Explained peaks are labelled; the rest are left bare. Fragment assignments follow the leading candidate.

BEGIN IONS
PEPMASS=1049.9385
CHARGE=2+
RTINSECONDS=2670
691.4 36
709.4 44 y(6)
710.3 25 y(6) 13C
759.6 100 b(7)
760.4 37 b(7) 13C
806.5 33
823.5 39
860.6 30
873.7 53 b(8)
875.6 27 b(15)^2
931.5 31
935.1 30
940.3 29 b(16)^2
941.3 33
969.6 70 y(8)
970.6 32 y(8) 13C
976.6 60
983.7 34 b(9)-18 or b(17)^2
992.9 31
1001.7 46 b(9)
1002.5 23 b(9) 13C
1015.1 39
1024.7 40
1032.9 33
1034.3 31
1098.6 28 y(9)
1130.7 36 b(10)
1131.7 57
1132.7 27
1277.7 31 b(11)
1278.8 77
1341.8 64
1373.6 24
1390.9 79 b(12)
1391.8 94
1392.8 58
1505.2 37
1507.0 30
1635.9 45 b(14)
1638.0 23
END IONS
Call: KTGDEEVNQEFINMNESD [99%]
Molecular formula: C85H131N23O37S
Mass error: -8.2 ppm
Backbone bonds with an ion: 9 of 17
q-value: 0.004
Protein: Myeloid leukemia factor 1 (MLF1, P58340)
Specificity: one end was not made by the enzyme

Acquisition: Taxonomy: Homo sapiens. Protein digestion was performed with trypsin. Acquisition details: instrument LTQ Orbitrap Velos, fragmentation CID. MS2 resolution: low (0.5 m/z tolerance).